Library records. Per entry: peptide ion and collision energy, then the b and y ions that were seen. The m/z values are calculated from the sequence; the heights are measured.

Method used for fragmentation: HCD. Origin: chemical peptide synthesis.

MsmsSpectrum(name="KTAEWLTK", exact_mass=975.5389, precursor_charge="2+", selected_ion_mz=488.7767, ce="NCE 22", data=[(147.113, 11, "y1"), (230.150, 8, "b2"), (248.160, 11, "y2"), (361.245, 1, "y3"), (430.230, 5, "b4"), (547.324, 11, "y4"), (616.309, 2, "b5"), (676.366, 5, "y5"), (729.393, 10, "b6"), (747.404, 36, "y6"), (830.441, 19, "b7"), (848.451, 100, "y7")])

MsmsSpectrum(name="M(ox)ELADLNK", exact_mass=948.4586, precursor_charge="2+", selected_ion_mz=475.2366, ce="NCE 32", data=[(147.113, 34, "y1"), (261.156, 61, "y2"), (277.085, 50, "b2"), (337.198, 2, "y6++"), (374.240, 52, "y3"), (390.169, 40, "b3"), (461.206, 3, "b4"), (489.267, 38, "y4"), (560.304, 100, "y5"), (576.233, 8, "b5"), (673.388, 68, "y6"), (802.430, 17, "y7")])

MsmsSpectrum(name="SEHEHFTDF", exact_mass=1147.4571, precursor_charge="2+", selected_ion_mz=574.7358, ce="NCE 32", data=[(166.086, 84, "y1"), (217.082, 63, "b2"), (281.113, 59, "y2"), (310.625, 11, "b5++"), (354.141, 22, "b3"), (382.161, 14, "y3"), (384.159, 80, "b6++"), (434.683, 37, "b7++"), (466.698, 18, "y7++"), (483.183, 77, "b4"), (492.196, 100, "b8++"), (529.229, 4, "y4"), (620.242, 97, "b5"), (666.288, 8, "y5"), (767.311, 68, "b6"), (795.331, 8, "y6"), (868.358, 13, "b7"), (932.390, 20, "y7"), (983.385, 34, "b8")])

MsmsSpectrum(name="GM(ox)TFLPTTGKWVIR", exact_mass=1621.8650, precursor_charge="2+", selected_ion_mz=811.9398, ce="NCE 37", data=[(175.119, 17, "y1"), (205.064, 15, "b2"), (288.203, 2, "y2"), (306.112, 18, "b3"), (387.271, 4, "y3"), (453.180, 2, "b4"), (480.785, 2, "y8++"), (529.311, 8, "y9++"), (573.351, 6, "y4"), (701.446, 6, "y5"), (758.467, 8, "y6"), (859.515, 8, "y7"), (960.562, 7, "y8"), (1057.615, 100, "y9"), (1170.699, 15, "y10"), (1317.768, 5, "y11"), (1418.815, 4, "y12")])

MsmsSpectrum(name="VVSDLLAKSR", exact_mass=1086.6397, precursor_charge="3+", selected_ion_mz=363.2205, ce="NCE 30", data=[(175.119, 11, "y1"), (199.144, 9, "b2"), (231.145, 1, "y4++"), (262.151, 12, "y2"), (287.687, 13, "y5++"), (344.229, 25, "y6++"), (390.246, 25, "y3"), (401.743, 11, "y7++"), (445.259, 57, "y8++"), (461.283, 100, "y4"), (494.793, 12, "y9++"), (574.367, 74, "y5"), (687.451, 23, "y6"), (802.478, 14, "y7"), (889.510, 13, "y8")])

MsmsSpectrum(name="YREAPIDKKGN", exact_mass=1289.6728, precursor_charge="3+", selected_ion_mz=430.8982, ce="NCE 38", data=[(133.061, 3, "y1"), (225.111, 5, "b3++"), (260.629, 9, "b4++"), (309.156, 11, "b5++"), (318.177, 21, "y3"), (320.172, 8, "b2"), (386.222, 2, "y7++"), (446.272, 9, "y4"), (449.214, 31, "b3"), (520.251, 100, "b4"), (561.299, 16, "y5"), (617.304, 2, "b5"), (674.383, 4, "y6"), (730.388, 2, "b6"), (845.415, 4, "b7")])

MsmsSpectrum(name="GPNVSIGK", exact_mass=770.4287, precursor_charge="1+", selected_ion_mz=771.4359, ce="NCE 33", data=[(147.113, 11, "y1"), (155.081, 10, "b2"), (204.134, 44, "y2"), (269.124, 55, "b3"), (317.218, 34, "y3"), (368.193, 39, "b4"), (404.250, 100, "y4"), (455.225, 37, "b5"), (503.319, 26, "y5"), (568.309, 22, "b6"), (617.362, 6, "y6"), (625.330, 7, "b7"), (714.414, 5, "y7")])

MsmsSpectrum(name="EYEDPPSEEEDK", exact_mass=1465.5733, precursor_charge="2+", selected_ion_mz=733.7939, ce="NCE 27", data=[(147.113, 2, "y1"), (262.140, 3, "y2"), (293.113, 13, "b2"), (391.182, 2, "y3"), (417.180, 2, "y7++"), (422.156, 3, "b3"), (465.706, 49, "y8++"), (523.220, 3, "y9++"), (537.183, 5, "b4"), (649.268, 2, "y5"), (669.273, 3, "y11++"), (736.300, 5, "y6"), (833.352, 21, "y7"), (930.405, 100, "y8"), (1045.432, 17, "y9"), (1174.475, 11, "y10")])

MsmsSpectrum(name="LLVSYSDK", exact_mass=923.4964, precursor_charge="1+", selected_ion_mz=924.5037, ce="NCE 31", data=[(147.113, 12, "y1"), (227.175, 61, "b2"), (262.140, 15, "y2"), (326.244, 18, "b3"), (349.172, 52, "y3"), (413.276, 11, "b4"), (512.235, 44, "y4"), (599.267, 100, "y5"), (698.336, 43, "y6")])

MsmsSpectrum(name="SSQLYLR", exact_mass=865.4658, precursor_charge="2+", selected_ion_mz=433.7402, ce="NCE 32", data=[(175.071, 25, "b2"), (175.119, 51, "y1"), (288.203, 29, "y2"), (303.130, 8, "b3"), (451.266, 77, "y3"), (564.350, 100, "y4"), (692.409, 54, "y5"), (779.441, 9, "y6")])

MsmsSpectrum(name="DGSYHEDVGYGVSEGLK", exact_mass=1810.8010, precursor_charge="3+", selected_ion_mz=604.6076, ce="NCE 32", data=[(147.113, 8, "y1"), (173.056, 5, "b2"), (260.088, 2, "b3"), (260.197, 4, "y2"), (316.684, 2, "y6++"), (317.218, 19, "y3"), (402.643, 2, "b7++"), (426.727, 4, "y8++"), (446.261, 8, "y4"), (480.688, 2, "b9++"), (533.293, 59, "y5"), (560.210, 7, "b5"), (632.361, 19, "y6"), (689.253, 12, "b6"), (689.383, 100, "y7"), (695.336, 3, "y13++"), (804.279, 32, "b7"), (820.384, 1, "y15++"), (852.446, 15, "y8"), (903.348, 10, "b8"), (909.468, 17, "y9"), (960.369, 43, "b9"), (1123.433, 2, "b10"), (1180.454, 6, "b11")])

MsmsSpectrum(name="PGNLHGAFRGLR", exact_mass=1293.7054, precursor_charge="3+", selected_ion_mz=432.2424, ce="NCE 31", data=[(155.081, 9, "b2"), (175.119, 7, "y1"), (269.124, 13, "b3"), (345.224, 2, "y3"), (382.208, 2, "b4"), (388.730, 15, "y7++"), (457.259, 37, "y8++"), (513.801, 17, "y9++"), (570.823, 26, "y10++"), (599.334, 100, "y11++"), (776.453, 2, "y7")])

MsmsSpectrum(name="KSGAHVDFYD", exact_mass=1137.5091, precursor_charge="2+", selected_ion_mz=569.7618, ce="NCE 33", data=[(134.045, 16, "y1"), (216.134, 4, "b2"), (241.130, 3, "b5++"), (297.108, 53, "y2"), (344.193, 4, "b4"), (348.177, 100, "b7++"), (421.711, 39, "b8++"), (481.252, 29, "b5"), (503.243, 9, "b9++"), (580.320, 20, "b6"), (695.347, 51, "b7"), (842.416, 68, "b8"), (1005.479, 5, "b9"), (1010.421, 8, "y9")])